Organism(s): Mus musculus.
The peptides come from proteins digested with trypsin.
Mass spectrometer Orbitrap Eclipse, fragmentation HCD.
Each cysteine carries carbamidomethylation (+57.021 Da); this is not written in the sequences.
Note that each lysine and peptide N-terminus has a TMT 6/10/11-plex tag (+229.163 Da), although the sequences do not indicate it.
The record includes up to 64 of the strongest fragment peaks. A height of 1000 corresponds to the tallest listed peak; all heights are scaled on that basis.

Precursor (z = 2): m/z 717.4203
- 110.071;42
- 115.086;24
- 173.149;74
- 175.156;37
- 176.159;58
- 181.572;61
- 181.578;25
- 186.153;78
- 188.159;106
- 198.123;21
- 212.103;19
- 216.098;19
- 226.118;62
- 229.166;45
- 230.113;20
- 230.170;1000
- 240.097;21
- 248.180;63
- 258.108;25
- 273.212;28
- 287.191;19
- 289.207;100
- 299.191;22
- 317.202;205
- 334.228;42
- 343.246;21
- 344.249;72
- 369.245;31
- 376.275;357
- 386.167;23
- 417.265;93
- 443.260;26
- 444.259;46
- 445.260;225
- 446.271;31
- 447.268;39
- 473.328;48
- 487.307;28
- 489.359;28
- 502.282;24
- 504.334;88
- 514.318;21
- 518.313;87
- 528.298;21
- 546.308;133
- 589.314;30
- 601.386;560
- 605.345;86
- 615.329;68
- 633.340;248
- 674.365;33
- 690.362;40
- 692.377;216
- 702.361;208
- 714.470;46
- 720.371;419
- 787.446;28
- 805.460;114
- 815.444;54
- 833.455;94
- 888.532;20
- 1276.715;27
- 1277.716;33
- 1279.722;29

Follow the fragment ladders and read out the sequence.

A neutral mass of 1432.826 Da follows from the precursor at m/z 717.4203 with charge 2+.

The y series goes from the C-terminus, and its starting value is water plus a proton (19.018):
y1 376.275: +357.257 = K(+229.16)
y2 504.334: +128.059 = Q
y3 601.386: +97.052 = P
y4 714.470: +113.084 = L/I
y6 888.532: +174.062 = a gap consistent with S + S
Whole peptide (MH+) minus the last y ion: 545.30 = maybe C(+57.02) + R, after taking off the terminal +229.16; order not shown

The b-ion series, read from the N-terminus, with a start of 1.007 (one proton):
b1 317.202: +316.195 = S with the terminal +229.16
b2 445.260: +128.058 = Q
b3 546.308: +101.048 = T
b4 633.340: +87.032 = S
b5 720.371: +87.031 = S
b6 833.455: +113.084 = L/I
MH+ minus water minus the last b ion: 582.37 = residues not identified by this step

For the matched peptide, SQTSSIPQK, the calculated mass is 1432.829 Da. The steps do not tell L from I, so the letters chosen there are not shown by the ladders.

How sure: very high
Peak assignments: cleaved tag 230.17 | y3 601.39 | b5 720.37 | y1 376.28 | b4 633.34 | b2 445.26 | a5 692.38 | b5-H2O 702.36 | b1 317.20 | b3 546.31 | a6 805.46 | a1 289.21 | b6 833.46 | a2 417.27 | y2 504.33 | a3 518.31 | a4 605.35 | b4-H2O 615.33 | int PQ 226.12 | b6-H2O 815.44 | y4 714.47 | y2-NH3 487.31 | int PQ-CO 198.12 | b3-H2O 528.30 | int QT 230.11 | y6 888.53 | int QT-H2O 212.10